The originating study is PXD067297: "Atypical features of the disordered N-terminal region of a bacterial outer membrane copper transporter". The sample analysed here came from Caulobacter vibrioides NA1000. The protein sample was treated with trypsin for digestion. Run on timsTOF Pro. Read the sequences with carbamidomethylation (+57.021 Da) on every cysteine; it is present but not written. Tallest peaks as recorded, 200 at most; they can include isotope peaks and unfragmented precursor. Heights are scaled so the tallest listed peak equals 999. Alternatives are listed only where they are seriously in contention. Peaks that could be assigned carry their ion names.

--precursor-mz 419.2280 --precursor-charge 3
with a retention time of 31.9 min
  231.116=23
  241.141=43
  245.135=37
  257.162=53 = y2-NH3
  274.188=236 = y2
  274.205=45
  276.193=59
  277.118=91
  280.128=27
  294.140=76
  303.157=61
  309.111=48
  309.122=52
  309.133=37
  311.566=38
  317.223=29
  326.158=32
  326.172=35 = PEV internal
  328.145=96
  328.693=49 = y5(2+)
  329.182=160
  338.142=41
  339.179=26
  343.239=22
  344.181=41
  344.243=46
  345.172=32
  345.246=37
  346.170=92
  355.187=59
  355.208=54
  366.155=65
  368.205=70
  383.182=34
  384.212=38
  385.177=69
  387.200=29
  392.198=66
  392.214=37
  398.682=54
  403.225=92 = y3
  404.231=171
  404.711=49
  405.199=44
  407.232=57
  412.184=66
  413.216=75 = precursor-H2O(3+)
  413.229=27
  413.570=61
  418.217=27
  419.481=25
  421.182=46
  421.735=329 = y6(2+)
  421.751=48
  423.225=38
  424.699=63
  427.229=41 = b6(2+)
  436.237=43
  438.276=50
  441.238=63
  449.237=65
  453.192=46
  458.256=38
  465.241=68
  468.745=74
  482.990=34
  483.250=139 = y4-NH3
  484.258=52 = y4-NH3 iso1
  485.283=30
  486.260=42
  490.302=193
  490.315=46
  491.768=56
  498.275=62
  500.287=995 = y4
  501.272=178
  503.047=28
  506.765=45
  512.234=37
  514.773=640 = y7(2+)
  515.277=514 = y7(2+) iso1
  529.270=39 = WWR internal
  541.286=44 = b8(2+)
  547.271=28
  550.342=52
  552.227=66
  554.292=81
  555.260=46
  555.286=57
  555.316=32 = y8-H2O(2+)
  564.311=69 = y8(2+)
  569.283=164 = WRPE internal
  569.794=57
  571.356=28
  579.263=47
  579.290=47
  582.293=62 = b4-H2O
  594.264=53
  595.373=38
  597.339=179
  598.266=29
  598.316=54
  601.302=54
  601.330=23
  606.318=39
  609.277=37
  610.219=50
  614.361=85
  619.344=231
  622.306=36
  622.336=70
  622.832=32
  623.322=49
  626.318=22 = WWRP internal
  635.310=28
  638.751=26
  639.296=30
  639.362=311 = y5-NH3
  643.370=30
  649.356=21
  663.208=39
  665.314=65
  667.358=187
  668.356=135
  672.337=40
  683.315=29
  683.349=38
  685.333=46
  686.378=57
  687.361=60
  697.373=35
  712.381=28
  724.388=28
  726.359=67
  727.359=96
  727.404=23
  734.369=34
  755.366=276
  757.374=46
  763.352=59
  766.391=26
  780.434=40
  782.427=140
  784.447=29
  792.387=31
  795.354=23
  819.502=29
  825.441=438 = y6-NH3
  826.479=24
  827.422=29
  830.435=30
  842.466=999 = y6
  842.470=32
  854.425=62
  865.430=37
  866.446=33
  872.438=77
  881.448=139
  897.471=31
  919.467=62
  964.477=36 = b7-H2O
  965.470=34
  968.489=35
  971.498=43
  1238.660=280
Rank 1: QVWWRPEVR
Reliability: very high
Calculated monoisotopic mass: 1254.6622 Da
Precursor mass error: -0.0 ppm
Matched intensity: 40%
Backbone bonds with an ion: 8 of 8
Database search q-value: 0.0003
Source protein: Autotransporter protein (CCNA_00290, A0A0H3C5K7)
Residues: 1001-1009
Taxon: Caulobacter vibrioides
Observed mass: 1254.662 Da
Order taken from the database: none